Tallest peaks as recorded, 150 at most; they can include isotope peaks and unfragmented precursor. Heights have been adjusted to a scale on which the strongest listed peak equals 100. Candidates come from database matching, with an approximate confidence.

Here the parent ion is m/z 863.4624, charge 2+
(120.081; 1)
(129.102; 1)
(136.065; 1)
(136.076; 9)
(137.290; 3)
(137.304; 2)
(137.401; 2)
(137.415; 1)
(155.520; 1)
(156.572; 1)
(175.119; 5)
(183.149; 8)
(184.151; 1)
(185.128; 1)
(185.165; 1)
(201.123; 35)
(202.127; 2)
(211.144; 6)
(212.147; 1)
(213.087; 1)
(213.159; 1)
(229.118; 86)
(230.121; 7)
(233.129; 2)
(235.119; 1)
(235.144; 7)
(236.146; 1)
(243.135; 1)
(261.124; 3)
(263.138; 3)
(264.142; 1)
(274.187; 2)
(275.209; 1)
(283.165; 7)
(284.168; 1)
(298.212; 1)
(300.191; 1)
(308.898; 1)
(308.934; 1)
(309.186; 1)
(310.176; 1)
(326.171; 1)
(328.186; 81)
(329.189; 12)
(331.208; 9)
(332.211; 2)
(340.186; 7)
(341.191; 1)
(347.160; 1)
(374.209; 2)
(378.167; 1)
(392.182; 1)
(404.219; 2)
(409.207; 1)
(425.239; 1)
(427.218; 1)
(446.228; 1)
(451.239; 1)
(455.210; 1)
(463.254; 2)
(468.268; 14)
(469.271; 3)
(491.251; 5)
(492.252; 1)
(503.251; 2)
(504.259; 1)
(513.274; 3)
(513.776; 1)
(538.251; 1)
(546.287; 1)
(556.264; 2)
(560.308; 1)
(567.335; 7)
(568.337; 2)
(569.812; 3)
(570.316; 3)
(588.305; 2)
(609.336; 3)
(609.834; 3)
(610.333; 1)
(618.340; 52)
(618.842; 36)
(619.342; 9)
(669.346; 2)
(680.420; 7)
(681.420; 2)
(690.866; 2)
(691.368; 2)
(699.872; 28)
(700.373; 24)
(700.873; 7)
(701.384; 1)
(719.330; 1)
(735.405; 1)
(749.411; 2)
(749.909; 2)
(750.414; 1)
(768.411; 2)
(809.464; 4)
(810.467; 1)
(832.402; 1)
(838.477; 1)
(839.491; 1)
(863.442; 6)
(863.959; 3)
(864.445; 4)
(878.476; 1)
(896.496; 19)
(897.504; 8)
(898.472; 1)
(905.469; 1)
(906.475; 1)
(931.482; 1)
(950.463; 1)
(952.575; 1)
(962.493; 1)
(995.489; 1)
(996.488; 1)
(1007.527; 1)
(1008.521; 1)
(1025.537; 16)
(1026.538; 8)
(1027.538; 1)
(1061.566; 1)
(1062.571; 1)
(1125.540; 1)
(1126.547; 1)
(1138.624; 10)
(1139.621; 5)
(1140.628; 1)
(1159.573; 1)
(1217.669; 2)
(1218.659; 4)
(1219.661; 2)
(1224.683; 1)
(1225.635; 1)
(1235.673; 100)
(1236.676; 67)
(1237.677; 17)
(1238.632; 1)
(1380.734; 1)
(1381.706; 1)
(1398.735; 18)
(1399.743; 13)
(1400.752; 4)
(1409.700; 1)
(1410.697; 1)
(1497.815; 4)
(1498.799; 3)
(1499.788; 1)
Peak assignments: nothing assigned
Sequence: no reliable match
Measured neutral mass: 1724.910 Da

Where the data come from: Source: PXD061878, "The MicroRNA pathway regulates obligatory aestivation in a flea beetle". The sample under study is from Psylliodes chrysocephalus. Sample conditions: material: whole body, adult females (pool of 4). Digest: trypsin. Mass spectrometer Q Exactive, fragmentation HCD.